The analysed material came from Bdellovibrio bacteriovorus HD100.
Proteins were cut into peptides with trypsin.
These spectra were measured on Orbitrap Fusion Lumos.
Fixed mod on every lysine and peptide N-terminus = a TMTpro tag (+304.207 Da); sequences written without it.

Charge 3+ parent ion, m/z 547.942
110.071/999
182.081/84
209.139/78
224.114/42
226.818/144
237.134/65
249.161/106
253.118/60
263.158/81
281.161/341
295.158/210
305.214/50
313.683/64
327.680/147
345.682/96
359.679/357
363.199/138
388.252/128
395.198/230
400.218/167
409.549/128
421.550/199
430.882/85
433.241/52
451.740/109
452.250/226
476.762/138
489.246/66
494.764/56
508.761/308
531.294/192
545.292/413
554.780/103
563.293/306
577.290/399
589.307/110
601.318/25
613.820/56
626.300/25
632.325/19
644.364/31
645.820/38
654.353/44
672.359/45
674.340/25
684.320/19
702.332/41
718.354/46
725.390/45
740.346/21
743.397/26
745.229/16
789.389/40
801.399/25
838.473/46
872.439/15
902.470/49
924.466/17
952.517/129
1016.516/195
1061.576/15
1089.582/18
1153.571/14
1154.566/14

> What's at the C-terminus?
Tyrosine [Y].

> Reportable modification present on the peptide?
Yes - oxidation on M1.

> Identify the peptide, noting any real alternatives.
M[+15.9949]HEALNHHVAY
Confidence: very high

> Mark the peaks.
y1+	182.08
y2+	253.12
y4+	489.25
y5+	626.30
y6+	740.35
y8+	924.47
b1+	452.25
b2+	589.31
b2++	295.16
b3+	718.35
b3++	359.68
b4+	789.39
b4++	395.20
b5+	902.47
b5++	451.74
b6+	1016.52
b6++	508.76
b7+	1153.57
b7++	577.29
b8++	645.82
b3-CH4SO+	654.35
b4-CH4SO+	725.39
b5-CH4SO+	838.47
b6-CH4SO+	952.52
b7-CH4SO+	1089.58
internal HV-CO	209.14
internal HV	237.13
imm(H)	110.07
intact tag	305.21
b7+ isotope	1154.57

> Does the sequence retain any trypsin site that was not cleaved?
None present.